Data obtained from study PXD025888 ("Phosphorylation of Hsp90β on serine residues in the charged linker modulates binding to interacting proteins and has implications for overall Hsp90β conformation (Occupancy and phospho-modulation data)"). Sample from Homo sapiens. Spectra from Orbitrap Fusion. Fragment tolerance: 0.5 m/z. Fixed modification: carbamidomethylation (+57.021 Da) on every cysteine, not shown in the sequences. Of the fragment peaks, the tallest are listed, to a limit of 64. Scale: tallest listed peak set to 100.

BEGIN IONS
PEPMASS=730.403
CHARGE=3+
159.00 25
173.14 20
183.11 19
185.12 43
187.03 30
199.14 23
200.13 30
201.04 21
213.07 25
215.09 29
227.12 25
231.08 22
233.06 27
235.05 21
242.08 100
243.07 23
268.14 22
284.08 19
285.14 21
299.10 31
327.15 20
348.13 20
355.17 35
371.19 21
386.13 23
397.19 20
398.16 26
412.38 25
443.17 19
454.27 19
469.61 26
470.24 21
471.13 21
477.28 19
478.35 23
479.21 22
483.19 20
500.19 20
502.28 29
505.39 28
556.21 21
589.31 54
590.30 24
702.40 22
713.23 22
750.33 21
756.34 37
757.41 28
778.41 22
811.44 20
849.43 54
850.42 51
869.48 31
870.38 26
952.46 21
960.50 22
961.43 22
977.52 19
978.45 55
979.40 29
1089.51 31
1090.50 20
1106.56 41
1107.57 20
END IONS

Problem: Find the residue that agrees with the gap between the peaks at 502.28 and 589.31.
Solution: Gap of 87.03 observed, consistent with residue mass 87.03 for serine (S).

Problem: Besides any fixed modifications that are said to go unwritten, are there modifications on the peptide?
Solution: Yes, report a heavy SILAC label on K19.

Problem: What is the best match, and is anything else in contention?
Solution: LQSVQALTEIQEFISFISK[Label:13C(6)15N(2)]
Chance of being right: 99%
Other candidates: n/a

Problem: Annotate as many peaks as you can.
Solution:
242.08 → y2 or b2
978.45 → y8
849.43 → y7
589.31 → y5
1106.56 → y9
355.17 → y3
979.40 → y8 iso1
502.28 → y4
590.30 → y5 iso1
961.43 → y8-NH3
960.50 → y8-H2O
702.40 → y6
556.21 → b5
952.46 → b9-H2O
1107.57 → y9 iso1

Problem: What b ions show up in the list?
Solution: b5.

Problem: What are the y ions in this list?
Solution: y3, y4, y5, y6, y7, y8 and y9.

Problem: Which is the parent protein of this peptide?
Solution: DNA-dependent protein kinase catalytic subunit (PRKDC, P78527), residues 3129 to 3147.